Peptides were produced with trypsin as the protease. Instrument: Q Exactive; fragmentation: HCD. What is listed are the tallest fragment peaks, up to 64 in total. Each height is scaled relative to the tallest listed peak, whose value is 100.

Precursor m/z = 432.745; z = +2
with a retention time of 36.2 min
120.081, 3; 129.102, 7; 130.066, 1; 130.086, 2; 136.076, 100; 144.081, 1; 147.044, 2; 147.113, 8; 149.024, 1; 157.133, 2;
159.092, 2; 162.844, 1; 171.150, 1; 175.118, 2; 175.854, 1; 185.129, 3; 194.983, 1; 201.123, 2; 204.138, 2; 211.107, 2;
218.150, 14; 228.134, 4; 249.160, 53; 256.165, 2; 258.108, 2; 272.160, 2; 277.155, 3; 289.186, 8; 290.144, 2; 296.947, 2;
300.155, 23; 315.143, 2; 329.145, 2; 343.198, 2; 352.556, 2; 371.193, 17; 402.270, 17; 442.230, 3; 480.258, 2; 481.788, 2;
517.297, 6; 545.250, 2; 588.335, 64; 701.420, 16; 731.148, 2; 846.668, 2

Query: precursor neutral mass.
M = (m/z − 1.00728) × 2 = 863.475 Da.

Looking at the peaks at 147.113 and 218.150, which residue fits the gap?
Here the gap is 71.037, a match for alanine (A) with its residue mass of 71.037.

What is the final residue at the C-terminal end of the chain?
K, lysine.

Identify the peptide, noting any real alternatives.
YLADLAAK
Est. probability: 99%

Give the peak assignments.
147.113 y1, 218.150 y2, 289.186 y3, 402.270 y4, 517.297 y5, 588.335 y6, 701.420 y7, 277.155 b2, 129.102 y1-H2O, 130.086 y1-NH3, 201.123 y2-NH3, 272.160 y3-NH3, 249.160 a2, 157.133 int LA-CO, 185.129 int LA, 256.165 int LAA, 300.155 int LAD, 371.193 int ADLA, 136.076 imm(Y)